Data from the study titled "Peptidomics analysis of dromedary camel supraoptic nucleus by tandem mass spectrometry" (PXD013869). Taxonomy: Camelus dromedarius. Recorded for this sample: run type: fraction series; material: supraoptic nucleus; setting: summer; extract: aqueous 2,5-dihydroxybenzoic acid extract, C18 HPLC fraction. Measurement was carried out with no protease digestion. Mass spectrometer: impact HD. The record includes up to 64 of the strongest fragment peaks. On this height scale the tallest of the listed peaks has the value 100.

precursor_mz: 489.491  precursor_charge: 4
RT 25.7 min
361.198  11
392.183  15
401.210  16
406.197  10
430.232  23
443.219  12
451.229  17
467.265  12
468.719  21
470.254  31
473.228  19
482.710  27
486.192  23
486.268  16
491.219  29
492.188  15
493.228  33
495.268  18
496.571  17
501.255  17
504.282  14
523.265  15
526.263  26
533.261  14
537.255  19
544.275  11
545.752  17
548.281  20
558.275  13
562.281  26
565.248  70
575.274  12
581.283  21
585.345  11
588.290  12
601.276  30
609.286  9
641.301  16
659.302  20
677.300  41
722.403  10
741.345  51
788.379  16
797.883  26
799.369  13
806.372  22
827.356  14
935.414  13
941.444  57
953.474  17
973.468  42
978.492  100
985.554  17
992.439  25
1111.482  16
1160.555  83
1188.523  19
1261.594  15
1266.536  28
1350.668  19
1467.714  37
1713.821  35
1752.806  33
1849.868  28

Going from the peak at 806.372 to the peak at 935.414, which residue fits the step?
Between the peaks lies a gap of 129.042, matching glutamate (E), for which the residue mass is 129.043.

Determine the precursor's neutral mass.
Neutral mass: 1953.935 Da; formula: (m/z − 1.00728) × 4.

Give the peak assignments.
- 392.183: y3 +PEF
- 548.281: y4 +R
- 806.372: y6 +EE
- 935.414: y7 +E
- 992.439: y8 +G
- 565.248: y9 2+ +H
- 1266.536: y10 +H
- 677.300: y11 2+ +S
- 741.345: y12 2+ +K
- 797.883: y13 2+ +L
- 581.283: y14 3+ +F
- 659.302: y5-H2O
- 1111.482: y9-H2O
- 585.345: b5-NH3
- 1261.594: b11-NH3

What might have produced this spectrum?
NVFLKSHHGEEERPEF, 0.99

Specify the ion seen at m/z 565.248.
m/z 565.248 is assigned as y9 2+, that is, the last 9 residues (HGEEERPEF), charge 2+.

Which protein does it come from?
Cytochrome c oxidase subunit (Cadr_000028045, A0A5N4C8C2), residues 55 to 70.